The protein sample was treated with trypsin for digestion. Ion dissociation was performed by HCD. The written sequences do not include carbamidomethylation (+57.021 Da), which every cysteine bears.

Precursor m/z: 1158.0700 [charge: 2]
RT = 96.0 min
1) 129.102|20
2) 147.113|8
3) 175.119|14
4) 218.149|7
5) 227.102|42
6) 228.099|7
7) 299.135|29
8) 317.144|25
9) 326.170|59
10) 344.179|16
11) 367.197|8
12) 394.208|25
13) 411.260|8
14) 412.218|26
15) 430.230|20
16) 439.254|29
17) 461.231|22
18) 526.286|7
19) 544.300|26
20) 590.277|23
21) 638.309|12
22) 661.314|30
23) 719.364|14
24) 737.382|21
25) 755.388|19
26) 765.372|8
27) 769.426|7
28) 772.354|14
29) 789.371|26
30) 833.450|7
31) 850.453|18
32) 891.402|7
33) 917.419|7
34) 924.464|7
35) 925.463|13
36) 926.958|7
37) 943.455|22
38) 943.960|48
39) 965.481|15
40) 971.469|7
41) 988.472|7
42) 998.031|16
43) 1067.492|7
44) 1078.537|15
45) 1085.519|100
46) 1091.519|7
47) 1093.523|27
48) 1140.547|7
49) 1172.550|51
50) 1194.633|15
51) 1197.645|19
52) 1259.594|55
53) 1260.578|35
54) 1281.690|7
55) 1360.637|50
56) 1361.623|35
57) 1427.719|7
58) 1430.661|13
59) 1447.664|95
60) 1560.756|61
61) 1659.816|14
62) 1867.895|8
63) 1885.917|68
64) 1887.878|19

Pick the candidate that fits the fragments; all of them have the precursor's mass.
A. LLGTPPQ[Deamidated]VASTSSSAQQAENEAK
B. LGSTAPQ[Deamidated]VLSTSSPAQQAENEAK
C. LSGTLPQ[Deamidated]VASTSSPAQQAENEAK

Best fit: B

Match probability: 0.99
Interpreted peaks:
- 1085.519: y10
- 1447.664: y14
- 1885.917: y18
- 1560.756: y15
- 326.170: PQ[Deamidated]V internal
- 1259.594: y12
- 1172.550: y11
- 1360.637: y13
- 943.960: y18^2 iso1
- 227.102: PQ[Deamidated] internal
- 661.314: y6
- 439.254: PQ[Deamidated]VL internal
- 412.218: b5-H2O
- 789.371: y7
- 317.144: GSTA internal
- 590.277: y5
- 461.231: y4
- 943.455: y18^2
- 737.382: b8-H2O
- 430.230: b5
- 129.102: y1-H2O
- 755.388: b8
- 850.453: b9-H2O
- 772.354: y7-NH3
- 1659.816: y16
- 1430.661: y14-NH3
- 638.309: b7-H2O
- 147.113: y1
- 1867.895: y18-H2O
- 917.419: y8
- 526.286: PQ[Deamidated]VLS internal
- 1067.492: y10-H2O
- 218.149: y2
- 988.472: y9